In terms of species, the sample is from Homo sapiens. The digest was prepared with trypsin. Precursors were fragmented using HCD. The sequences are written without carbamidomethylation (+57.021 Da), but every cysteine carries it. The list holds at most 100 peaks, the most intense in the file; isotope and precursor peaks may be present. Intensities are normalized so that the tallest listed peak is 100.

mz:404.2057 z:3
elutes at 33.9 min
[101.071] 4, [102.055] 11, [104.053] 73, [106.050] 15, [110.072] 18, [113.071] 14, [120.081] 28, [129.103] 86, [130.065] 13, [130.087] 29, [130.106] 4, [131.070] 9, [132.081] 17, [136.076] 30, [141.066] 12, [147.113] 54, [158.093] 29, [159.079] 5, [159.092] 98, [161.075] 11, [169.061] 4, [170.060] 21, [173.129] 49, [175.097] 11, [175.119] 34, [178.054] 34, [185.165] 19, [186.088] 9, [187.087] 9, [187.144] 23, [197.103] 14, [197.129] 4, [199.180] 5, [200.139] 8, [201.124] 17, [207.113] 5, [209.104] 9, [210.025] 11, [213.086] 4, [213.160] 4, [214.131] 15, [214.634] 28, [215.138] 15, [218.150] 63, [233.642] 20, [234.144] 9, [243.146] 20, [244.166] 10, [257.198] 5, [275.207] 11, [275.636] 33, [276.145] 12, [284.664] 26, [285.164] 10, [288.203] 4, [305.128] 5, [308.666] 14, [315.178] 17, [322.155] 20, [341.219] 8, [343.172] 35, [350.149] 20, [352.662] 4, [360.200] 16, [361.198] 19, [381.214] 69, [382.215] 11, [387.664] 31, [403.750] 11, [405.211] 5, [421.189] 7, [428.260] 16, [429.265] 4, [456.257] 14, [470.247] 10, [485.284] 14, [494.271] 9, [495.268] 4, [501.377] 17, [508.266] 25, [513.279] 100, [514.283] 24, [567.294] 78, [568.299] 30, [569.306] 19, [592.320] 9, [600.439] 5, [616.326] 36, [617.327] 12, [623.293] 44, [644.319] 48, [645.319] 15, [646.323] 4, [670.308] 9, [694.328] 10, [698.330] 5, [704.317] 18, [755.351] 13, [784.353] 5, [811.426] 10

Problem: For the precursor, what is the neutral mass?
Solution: M = (m/z − 1.00728) × 3 = 1209.595 Da.

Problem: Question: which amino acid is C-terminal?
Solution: Lysine (K).

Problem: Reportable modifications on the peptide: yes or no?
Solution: Nope.

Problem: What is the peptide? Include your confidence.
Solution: GREIGMWYAK (confident, 99%)

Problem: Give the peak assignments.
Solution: 102.055 = immonium E, 104.053 = immonium M, 129.103 = y1-18, 130.087 = y1-17, 130.106 = y1-18 isotope, 136.076 = immonium Y, 147.113 = y1, 159.092 = immonium W, 197.103 = b2-17, 200.139 = y2-18, 201.124 = y2-17, 214.131 = b2, 218.150 = y2, 275.636 = y4-17^2+, 315.178 = a3, 322.155 = WY-28 internal, 343.172 = b3, 350.149 = WY internal, 381.214 = y3, 382.215 = y3 isotope, 421.189 = WYA internal, 428.260 = a4, 429.265 = a4 isotope, 456.257 = b4, 485.284 = a5, 495.268 = b5-18, 513.279 = b5, 514.283 = b5 isotope, 567.294 = y4, 568.299 = y4 isotope, 569.306 = y4 2nd isotope, 616.326 = a6, 617.327 = a6 isotope, 644.319 = b6, 645.319 = b6 isotope, 646.323 = b6 2nd isotope, 698.330 = y5, 755.351 = y6

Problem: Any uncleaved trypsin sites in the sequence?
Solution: 1, on the C-terminal side of R2.